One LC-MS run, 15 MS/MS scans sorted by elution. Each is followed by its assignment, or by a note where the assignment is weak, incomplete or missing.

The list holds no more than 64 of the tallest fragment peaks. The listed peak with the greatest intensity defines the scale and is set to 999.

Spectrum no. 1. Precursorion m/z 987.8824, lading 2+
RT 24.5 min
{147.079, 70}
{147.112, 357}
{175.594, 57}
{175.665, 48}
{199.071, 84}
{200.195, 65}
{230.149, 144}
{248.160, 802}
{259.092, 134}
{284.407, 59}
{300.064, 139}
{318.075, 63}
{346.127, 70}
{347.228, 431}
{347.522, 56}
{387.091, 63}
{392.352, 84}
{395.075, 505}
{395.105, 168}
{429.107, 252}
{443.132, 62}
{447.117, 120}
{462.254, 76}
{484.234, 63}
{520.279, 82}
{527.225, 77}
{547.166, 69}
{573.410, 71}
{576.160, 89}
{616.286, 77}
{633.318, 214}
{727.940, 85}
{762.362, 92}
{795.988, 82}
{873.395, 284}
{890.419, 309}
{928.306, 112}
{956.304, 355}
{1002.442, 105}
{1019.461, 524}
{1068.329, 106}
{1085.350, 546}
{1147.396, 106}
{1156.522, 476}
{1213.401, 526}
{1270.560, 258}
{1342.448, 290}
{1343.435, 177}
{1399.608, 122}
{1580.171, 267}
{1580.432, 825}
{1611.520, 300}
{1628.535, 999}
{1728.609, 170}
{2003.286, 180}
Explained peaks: 147.112 y1 +K | 248.160 y2 +T | 347.228 y3 +V | 462.254 y4 +D | 633.318 y6 +NG | 762.362 y7 +E | 890.419 y8 +Q | 1019.461 y9 +E | 1156.522 y10 +H | 1270.560 y11 +N | 1399.608 y12 +E | 318.075 b3 +C[Pyro-carbamidomethyl]SS | 447.117 b4 +E | 576.160 b5 +E | 956.304 b8 +ENH | 1085.350 b9 +E | 1213.401 b10 +Q | 1342.448 b11 +E | 1628.535 b14 +NGD | 230.149 y2-H2O | 616.286 y6-NH3 | 873.395 y8-NH3 | 1002.442 y9-NH3 | 300.064 b3-H2O | 429.107 b4-H2O | 1611.520 b14-NH3 | 928.306 a8 | 259.092 int EE
Possible sequences:
  C[Pyro-carbamidomethyl]SSEEENHEQENGDVTK 0.70

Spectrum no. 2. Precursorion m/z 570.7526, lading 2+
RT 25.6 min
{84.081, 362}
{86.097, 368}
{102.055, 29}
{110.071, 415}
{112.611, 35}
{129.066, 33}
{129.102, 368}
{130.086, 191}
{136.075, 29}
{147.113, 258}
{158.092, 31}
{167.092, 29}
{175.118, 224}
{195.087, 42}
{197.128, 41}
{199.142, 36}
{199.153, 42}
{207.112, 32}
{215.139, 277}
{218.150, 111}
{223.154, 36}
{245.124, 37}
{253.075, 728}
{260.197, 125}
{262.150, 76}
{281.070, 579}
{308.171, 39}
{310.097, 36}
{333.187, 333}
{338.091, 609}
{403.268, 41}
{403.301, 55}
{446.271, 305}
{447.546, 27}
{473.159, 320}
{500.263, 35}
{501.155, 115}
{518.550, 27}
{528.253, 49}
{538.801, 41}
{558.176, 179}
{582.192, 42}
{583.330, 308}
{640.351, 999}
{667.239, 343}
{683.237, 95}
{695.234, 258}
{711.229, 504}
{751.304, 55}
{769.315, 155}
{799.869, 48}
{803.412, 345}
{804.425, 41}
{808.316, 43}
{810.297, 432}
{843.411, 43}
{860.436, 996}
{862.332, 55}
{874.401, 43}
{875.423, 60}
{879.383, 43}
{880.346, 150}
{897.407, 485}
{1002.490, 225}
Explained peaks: 175.118 y1 +R | 262.150 y2 +S | 333.187 y3 +A | 446.271 y4 +I | 583.330 y5 +H | 640.351 y6 +G | 803.412 y7 +Y | 860.436 y8 +G | 281.070 b2 +C[Pyro-carbamidomethyl]H | 338.091 b3 +G | 501.155 b4 +Y | 558.176 b5 +G | 695.234 b6 +H | 808.316 b7 +I | 158.092 y1-NH3 | 245.124 y2-NH3 | 843.411 y8-NH3 | 253.075 a2 | 310.097 a3 | 473.159 a4 | 667.239 a6 | 167.092 int HG-CO | 195.087 int HG | 308.171 int GHI | 86.097 immonium L/I | 110.071 immonium H | 136.075 immonium Y
Possible sequences:
  C[Pyro-carbamidomethyl]HGYGHIASR 0.75

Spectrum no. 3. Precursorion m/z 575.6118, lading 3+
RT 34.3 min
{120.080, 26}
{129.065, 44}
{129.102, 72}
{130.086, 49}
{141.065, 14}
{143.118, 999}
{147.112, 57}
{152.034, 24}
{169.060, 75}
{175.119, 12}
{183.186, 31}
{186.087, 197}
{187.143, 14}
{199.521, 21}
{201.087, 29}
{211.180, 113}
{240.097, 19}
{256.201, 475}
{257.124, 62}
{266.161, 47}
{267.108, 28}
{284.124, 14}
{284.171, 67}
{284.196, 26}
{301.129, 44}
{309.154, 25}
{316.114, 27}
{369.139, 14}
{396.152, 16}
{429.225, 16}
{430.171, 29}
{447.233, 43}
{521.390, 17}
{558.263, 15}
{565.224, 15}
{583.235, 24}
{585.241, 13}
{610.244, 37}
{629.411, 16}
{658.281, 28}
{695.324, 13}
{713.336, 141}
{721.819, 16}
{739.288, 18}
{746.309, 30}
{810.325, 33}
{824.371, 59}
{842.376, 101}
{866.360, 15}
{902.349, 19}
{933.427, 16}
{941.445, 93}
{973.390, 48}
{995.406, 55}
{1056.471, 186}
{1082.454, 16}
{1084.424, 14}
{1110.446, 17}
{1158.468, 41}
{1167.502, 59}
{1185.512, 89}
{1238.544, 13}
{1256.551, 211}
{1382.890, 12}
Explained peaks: 147.112 y1 +K | 284.171 y2 +H | 447.233 y3 +Y | 713.336 y5 +HE | 842.376 y6 +E | 941.445 y7 +V | 1056.471 y8 +D | 1185.512 y9 +E | 1256.551 y10 +A | 284.196 b2 +[Carbamidomethyl]-LI | 129.102 y1-H2O | 130.086 y1-NH3 | 266.161 y2-H2O | 429.225 y3-H2O | 558.263 y4-H2O | 695.324 y5-H2O | 824.371 y6-H2O | 1167.502 y9-H2O | 1238.544 y10-H2O | 143.118 a1 | 256.201 a2 | 186.087 int GQ | 201.087 int AE | 257.124 int GQA | 267.108 int EH | 301.129 int YH | 316.114 int AED | 396.152 int EHE | 430.171 int HEY
Possible sequences:
  [Carbamidomethyl]-LIGQAEDVEHEYHK 0.75

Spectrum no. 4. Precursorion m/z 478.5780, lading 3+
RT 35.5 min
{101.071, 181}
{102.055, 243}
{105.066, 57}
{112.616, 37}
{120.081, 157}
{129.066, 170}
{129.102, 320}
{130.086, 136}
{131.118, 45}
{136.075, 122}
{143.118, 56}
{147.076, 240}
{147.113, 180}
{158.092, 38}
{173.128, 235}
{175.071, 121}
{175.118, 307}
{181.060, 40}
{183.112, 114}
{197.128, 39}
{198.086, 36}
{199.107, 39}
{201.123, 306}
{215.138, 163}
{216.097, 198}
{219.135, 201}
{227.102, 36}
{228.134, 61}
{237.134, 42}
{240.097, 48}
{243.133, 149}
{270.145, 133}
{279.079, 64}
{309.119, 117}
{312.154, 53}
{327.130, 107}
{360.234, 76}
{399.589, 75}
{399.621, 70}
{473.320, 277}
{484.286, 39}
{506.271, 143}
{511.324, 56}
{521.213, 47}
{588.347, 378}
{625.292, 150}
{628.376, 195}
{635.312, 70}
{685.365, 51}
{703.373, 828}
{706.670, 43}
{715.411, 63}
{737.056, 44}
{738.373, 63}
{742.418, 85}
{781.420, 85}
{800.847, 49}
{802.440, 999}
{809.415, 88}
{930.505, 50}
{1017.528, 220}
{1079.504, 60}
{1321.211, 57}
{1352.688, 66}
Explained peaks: 175.118 y1 +R | 360.234 y2 +K[Carbamidomethyl] | 473.320 y3 +L | 588.347 y4 +D | 703.373 y5 +D | 802.440 y6 +V | 930.505 y7 +Q | 1017.528 y8 +S | 175.071 b2 +SS | 158.092 y1-NH3 | 685.365 y5-H2O | 270.145 b3-H2O | 147.076 a2 | 173.128 int SL-CO | 183.112 int SL-H2O | 198.086 int SQ-H2O | 201.123 int SL | 215.138 int LE-CO | 216.097 int SQ | 228.134 int QV | 243.133 int LE | 101.071 immonium Q | 102.055 immonium E
Possible sequences:
  SSLESQVDDLK[Carbamidomethyl]R 0.90

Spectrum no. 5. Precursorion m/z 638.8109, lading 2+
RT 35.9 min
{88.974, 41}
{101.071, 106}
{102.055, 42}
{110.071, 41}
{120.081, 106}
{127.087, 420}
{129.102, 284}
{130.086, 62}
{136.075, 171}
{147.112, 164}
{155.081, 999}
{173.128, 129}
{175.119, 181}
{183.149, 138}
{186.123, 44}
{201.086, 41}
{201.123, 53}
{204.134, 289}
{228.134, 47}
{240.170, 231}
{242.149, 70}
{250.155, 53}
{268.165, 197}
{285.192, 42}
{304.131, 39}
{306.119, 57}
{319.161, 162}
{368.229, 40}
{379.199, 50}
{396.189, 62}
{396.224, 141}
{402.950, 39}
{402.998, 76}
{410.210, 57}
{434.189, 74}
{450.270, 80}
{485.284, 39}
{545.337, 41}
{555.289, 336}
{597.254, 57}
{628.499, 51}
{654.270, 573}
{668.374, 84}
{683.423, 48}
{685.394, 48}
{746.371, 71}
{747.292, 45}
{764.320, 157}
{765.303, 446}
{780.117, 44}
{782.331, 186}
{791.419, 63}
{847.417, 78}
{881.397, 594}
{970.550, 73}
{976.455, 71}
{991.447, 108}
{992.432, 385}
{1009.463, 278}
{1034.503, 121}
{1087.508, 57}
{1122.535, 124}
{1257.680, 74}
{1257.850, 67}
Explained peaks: 147.112 y1 +K | 204.134 y2 +G | 319.161 y3 +N[Deamidated] | 434.189 y4 +D | 597.254 y5 +Y | 654.270 y6 +G | 782.331 y7 +Q | 881.397 y8 +V | 1009.463 y9 +Q | 1122.535 y10 +I | 155.081 b2 +GP | 268.165 b3 +I | 396.224 b4 +Q | 129.102 y1-H2O | 130.086 y1-NH3 | 186.123 y2-H2O | 764.320 y7-H2O | 765.303 y7-NH3 | 991.447 y9-H2O | 992.432 y9-NH3 | 250.155 b3-H2O | 379.199 b4-NH3 | 127.087 a2 | 240.170 a3 | 368.229 a4 | 228.134 int QV | 242.149 int IQ | 101.071 immonium Q | 136.075 immonium Y
Possible sequences:
  GPIQVQGYDN[Deamidated]GK 0.99
Protein match: Putative collagen alpha-1(V) chain (A0A5K4FDX2)

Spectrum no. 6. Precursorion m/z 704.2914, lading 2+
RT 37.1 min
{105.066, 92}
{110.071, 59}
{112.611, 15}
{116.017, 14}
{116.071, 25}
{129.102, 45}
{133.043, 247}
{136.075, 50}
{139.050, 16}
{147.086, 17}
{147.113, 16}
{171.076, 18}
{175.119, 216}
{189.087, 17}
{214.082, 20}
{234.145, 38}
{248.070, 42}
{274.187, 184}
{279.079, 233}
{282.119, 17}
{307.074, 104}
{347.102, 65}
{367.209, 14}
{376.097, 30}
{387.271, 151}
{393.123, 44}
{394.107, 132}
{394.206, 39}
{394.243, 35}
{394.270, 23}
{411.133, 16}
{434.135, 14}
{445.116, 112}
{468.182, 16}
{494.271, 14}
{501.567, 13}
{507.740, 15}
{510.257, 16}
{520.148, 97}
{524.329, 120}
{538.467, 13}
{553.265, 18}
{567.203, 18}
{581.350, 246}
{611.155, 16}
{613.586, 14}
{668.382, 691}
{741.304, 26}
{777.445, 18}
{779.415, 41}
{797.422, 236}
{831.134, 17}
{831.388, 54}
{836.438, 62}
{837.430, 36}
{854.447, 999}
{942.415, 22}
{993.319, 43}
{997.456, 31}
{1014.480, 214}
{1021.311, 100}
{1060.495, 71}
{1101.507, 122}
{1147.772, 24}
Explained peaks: 175.119 y1 +R | 274.187 y2 +V | 387.271 y3 +I | 524.329 y4 +H | 581.350 y5 +G | 668.382 y6 +S | 797.422 y7 +E | 854.447 y8 +G | 1014.480 y9 +C[Carbamidomethyl] | 507.740 y9(2+) | 1101.507 y10 +S | 307.074 b2 +C[Pyro-carbamidomethyl]Y | 394.107 b3 +S | 611.155 b5 +C[Carbamidomethyl]G | 1021.311 b9 | 779.415 y7-H2O | 836.438 y8-H2O | 997.456 y9-NH3 | 376.097 b3-H2O | 116.017 a1 | 279.079 a2 | 993.319 a9 | 248.070 int SC[Carbamidomethyl] | 282.119 int SGH | 347.102 int C[Carbamidomethyl]GE | 393.123 int YSC[Carbamidomethyl]-H2O | 411.133 int YSC[Carbamidomethyl] | 434.135 int SC[Carbamidomethyl]GE | 110.071 immonium H | 133.043 immonium C(cam) | 136.075 immonium Y
Possible sequences:
  C[Pyro-carbamidomethyl]YSC[Carbamidomethyl]GESGHIVR 0.75

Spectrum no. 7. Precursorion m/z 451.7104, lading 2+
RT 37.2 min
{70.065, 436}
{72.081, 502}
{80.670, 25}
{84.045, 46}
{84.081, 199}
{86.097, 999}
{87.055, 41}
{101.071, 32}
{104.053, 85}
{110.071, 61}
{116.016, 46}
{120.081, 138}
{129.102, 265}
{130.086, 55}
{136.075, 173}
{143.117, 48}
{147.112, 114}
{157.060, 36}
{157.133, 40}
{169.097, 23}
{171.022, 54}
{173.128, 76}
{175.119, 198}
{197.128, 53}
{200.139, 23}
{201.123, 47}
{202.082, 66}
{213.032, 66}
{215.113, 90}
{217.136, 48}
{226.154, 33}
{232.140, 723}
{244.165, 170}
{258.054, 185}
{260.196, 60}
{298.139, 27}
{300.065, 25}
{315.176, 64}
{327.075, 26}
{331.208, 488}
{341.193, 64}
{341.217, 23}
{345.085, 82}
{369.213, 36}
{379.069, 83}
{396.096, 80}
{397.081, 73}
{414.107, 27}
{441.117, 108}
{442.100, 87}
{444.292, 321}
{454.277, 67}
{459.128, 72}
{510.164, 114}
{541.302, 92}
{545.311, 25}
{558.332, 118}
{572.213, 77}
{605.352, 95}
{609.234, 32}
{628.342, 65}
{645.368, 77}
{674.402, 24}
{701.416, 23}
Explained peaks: 175.119 y1 +R | 232.140 y2 +G | 331.208 y3 +V | 444.292 y4 +L | 558.332 y5 +N | 645.368 y6 +S | 258.054 b2 +C[Carbamidomethyl]N[Ammonia-loss] | 345.085 b3 +S | 459.128 b4 +N | 572.213 b5 +L | 215.113 y2-NH3 | 541.302 y5-NH3 | 628.342 y6-NH3 | 327.075 b3-H2O | 441.117 b4-H2O | 442.100 b4-NH3 | 202.082 int SN | 72.081 immonium V | 86.097 immonium L/I | 87.055 immonium N
Possible sequences:
  C[Carbamidomethyl]N[Ammonia-loss]SNLVGR 0.90

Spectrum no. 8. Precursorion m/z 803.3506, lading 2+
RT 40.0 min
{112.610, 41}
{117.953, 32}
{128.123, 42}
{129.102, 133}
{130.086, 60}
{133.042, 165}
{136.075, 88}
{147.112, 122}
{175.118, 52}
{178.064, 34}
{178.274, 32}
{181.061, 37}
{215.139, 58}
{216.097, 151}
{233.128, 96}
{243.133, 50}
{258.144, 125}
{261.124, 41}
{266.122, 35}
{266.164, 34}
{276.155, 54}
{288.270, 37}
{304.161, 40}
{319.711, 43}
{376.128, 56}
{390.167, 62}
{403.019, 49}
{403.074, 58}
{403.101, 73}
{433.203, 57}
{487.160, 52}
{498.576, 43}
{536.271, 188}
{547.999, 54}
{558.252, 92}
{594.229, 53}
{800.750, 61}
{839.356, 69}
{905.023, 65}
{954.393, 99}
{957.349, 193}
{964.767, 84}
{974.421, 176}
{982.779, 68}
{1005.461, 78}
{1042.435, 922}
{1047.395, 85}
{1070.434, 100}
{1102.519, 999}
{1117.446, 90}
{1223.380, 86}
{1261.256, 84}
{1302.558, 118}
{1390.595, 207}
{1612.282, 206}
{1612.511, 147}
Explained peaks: -
Possible sequences: no confident match

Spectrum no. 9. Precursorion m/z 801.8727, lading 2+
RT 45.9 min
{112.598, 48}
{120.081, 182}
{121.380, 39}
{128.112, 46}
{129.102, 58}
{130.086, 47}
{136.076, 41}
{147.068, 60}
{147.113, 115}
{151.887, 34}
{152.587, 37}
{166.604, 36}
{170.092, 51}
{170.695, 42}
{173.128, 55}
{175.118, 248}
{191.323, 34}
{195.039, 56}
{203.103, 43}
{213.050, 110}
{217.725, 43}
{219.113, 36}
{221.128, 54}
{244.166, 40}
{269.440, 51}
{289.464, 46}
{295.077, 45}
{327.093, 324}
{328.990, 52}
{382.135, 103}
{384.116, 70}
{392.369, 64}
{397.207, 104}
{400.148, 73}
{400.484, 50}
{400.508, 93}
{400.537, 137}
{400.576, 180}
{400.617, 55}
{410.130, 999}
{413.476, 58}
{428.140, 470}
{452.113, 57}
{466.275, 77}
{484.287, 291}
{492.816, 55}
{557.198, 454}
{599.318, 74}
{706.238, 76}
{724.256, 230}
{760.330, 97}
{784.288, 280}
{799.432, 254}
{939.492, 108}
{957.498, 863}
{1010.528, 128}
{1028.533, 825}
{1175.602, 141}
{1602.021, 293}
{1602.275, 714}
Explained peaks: 147.113 y1 +K | 484.287 y4 +HTV | 599.318 y5 +D | 799.432 y7 +SL | 957.498 y9 +SA | 1028.533 y10 +A | 1175.602 y11 +F | 213.050 b2 +DN[Ammonia-loss] | 327.093 b3 +N | 428.140 b4 +T | 129.102 y1-H2O | 130.086 y1-NH3 | 466.275 y4-H2O | 939.492 y9-H2O | 1010.528 y10-H2O | 195.039 b2-H2O | 410.130 b4-H2O | 557.198 b5-H2O | 400.148 a4 | 219.113 int FA | 120.081 immonium F
Possible sequences:
  DN[Ammonia-loss]NTFASASLDHTVK 0.65
  DNN[Ammonia-loss]TFASASLDHTVK 0.10

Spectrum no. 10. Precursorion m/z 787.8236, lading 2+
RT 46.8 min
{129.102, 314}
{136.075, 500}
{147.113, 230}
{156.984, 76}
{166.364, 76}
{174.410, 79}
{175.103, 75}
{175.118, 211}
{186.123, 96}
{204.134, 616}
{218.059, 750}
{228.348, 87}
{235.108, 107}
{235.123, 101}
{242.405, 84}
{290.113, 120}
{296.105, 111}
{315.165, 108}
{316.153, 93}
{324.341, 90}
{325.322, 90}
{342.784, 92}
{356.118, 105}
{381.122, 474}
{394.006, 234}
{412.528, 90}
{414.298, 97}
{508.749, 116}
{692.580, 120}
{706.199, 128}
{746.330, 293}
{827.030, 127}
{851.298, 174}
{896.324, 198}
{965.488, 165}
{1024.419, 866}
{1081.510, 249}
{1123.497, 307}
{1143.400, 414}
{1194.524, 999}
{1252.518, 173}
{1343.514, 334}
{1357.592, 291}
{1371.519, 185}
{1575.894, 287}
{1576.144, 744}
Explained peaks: 147.113 y1 +K | 204.134 y2 +G | 746.330 y6 | 1024.419 y8 +YD | 1123.497 y9 +V | 1194.524 y10 +A | 1357.592 y11 +Y | 218.059 b2 +GC[Carbamidomethyl] | 381.122 b3 +Y | 1143.400 b9 | 1371.519 b11 +VE | 129.102 y1-H2O | 186.123 y2-H2O | 315.165 y3-H2O | 316.153 y3-NH3 | 1343.514 a11 | 235.108 int YA | 136.075 immonium Y
Possible sequences:
  GC[Carbamidomethyl]YAVYDYEVEGK with a sodium ion in place of a proton (+21.982 Da) (unlocalised) 0.90
Protein match: Cofilin, actophorin, putative (G4LX89)

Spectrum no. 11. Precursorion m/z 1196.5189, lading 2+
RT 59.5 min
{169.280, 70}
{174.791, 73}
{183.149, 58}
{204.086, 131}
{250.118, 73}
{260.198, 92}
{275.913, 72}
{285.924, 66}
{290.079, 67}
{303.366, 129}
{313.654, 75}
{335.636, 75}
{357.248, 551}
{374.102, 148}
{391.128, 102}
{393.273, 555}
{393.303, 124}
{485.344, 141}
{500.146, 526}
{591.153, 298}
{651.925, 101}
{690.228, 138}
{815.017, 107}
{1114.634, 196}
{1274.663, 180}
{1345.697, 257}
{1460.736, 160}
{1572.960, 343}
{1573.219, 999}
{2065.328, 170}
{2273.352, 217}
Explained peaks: 260.198 y2 +LK | 357.248 y3 +P | 485.344 y4 +K | 1114.634 y10 | 1274.663 y11 +C[Carbamidomethyl] | 1345.697 y12 +A | 374.102 b3 +C[Pyro-carbamidomethyl]TE | 591.153 b5 +C[Carbamidomethyl]G | 690.228 b6 +V | 391.128 int TEC[Carbamidomethyl]
Possible sequences:
  C[Pyro-carbamidomethyl]TEC[Carbamidomethyl]GVNENAC[Carbamidomethyl]GLMNDVKPLK 0.40

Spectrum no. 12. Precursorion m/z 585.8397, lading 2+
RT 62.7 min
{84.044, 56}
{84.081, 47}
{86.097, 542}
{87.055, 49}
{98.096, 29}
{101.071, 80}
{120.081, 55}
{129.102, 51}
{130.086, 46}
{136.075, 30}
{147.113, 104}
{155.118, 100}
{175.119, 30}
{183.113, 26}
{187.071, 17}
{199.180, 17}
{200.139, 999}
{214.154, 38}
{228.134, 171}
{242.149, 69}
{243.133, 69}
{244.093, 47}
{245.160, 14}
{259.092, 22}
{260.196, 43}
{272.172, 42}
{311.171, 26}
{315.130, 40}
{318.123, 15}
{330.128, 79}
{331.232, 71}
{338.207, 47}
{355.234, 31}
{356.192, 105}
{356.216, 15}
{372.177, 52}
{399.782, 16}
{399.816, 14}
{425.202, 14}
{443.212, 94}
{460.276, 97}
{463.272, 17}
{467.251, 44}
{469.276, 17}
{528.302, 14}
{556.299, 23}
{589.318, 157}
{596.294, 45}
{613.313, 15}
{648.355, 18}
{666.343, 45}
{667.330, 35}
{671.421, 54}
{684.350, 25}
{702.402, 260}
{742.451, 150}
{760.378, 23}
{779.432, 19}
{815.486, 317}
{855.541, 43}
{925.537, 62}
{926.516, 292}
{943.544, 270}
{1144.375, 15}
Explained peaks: 147.113 y1 +K | 260.196 y2 +I | 331.232 y3 +A | 460.276 y4 +E | 589.318 y5 +E | 702.402 y6 +L | 815.486 y7 +L | 943.544 y8 +Q | 228.134 b2 +[Carbamidomethyl]-GL | 356.192 b3 +Q | 469.276 b4 +L | 129.102 y1-H2O | 130.086 y1-NH3 | 925.537 y8-H2O | 926.516 y8-NH3 | 463.272 y8-H2O(2+) | 87.055 a1 | 200.139 a2 | 214.154 int LQ-CO | 242.149 int LQ | 243.133 int LE | 259.092 int EE | 330.128 int EEA | 338.207 int LLE-H2O | 355.234 int LQL | 356.216 int LLE | 372.177 int LEE | 443.212 int LEEA | 84.044 immonium E-H2O | 84.081 immonium K-NH3 | 86.097 immonium L/I | 101.071 immonium Q
Possible sequences:
  [Carbamidomethyl]-GLQLLEEAIK 0.60

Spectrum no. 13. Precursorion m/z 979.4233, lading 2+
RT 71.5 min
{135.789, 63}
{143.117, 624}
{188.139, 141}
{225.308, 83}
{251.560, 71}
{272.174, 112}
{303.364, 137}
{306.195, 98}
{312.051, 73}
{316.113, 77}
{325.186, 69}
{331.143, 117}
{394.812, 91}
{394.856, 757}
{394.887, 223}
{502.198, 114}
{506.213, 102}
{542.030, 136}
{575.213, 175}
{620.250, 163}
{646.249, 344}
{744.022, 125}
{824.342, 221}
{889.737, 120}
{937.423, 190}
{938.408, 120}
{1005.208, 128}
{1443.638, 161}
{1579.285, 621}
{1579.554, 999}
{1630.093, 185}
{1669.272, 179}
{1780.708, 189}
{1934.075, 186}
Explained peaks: 506.213 y4 | 620.250 y5 +N | 824.342 y7 +GF | 937.423 y8 +L | 331.143 b2 +[Carbamidomethyl]-LC[Carbamidomethyl] | 575.213 b4 +DE | 646.249 b5 +A | 143.117 a1 | 316.113 int DEA
Possible sequences:
  [Carbamidomethyl]-LC[Carbamidomethyl]DEAFEVLGFNDDEK 0.40

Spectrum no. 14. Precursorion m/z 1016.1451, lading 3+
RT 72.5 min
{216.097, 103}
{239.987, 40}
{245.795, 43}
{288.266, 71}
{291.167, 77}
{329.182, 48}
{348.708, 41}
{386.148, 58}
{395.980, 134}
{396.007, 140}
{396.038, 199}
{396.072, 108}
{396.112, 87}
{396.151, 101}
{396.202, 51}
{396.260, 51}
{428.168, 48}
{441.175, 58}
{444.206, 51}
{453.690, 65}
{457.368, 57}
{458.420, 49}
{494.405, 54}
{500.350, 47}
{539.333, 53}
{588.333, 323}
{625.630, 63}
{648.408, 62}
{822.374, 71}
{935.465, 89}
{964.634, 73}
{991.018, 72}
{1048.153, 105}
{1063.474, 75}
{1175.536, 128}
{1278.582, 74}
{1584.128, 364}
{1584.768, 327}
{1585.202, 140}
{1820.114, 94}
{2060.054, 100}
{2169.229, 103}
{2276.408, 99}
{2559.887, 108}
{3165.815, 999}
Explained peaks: 291.167 y3 +GSK | 588.333 y6 +PTV | 1175.536 y11 | 216.097 b2 +TN | 329.182 b3 +L
Possible sequences:
  TNLPLSAAFAPC[Carbamidomethyl]QSN[Deamidated]GLQLDDEDPTVGSK 0.55

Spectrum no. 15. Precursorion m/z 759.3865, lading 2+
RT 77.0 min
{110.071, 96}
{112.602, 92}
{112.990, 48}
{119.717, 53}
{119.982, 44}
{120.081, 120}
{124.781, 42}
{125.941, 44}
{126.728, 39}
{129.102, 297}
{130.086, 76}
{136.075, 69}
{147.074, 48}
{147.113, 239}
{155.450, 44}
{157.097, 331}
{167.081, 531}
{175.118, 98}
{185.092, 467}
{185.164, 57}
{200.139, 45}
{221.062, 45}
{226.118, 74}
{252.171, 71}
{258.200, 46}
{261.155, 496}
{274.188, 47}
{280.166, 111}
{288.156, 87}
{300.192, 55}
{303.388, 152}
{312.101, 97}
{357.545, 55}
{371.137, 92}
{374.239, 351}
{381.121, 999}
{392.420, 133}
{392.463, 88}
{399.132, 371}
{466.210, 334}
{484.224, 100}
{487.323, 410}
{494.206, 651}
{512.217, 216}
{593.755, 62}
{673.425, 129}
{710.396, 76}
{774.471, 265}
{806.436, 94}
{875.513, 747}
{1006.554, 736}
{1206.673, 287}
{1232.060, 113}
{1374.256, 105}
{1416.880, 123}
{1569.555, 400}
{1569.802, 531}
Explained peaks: 147.113 y1 +K | 261.155 y2 +N | 374.239 y3 +L | 487.323 y4 +L | 673.425 y6 +SV | 774.471 y7 +T | 875.513 y8 +T | 1006.554 y9 +M | 1206.673 y11 +SL | 312.101 b3 +C[Pyro-carbamidomethyl]AP | 399.132 b4 +S | 512.217 b5 +L | 129.102 y1-H2O | 130.086 y1-NH3 | 381.121 b4-H2O | 494.206 b5-H2O | 371.137 a4 | 484.224 a5 | 157.097 int PS-CO | 167.081 int PS-H2O | 185.092 int PS | 288.156 int TSV | 300.192 int SVL
Possible sequences:
  C[Pyro-carbamidomethyl]APSLMTTSVLLNK 0.70

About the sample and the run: Derived from Schistosoma mansoni. Reanalysis of shotgun proteomics data from dissected esophageal fragments of adult Schistosoma mansoni worms, aimed at characterising esophageal gland proteins (such as MEG proteins) as potential vaccine antigens. The original design compared esophageal fragments with the posterior male body as a reference proteome. Dissected worm fragments were sonicated, denatured with RapiGest, reduced, alkylated and trypsin-digested; 700 ng of peptides per run were separated over a 90 min gradient on a Q Exactive HF in positive mode with Top16 DDA. Sample conditions: material: esophageal fragment of adult worm; time: adult, 45 days after mouse infection. The enzyme used for digestion was trypsin. The experiment used Q Exactive HF as its mass spectrometer.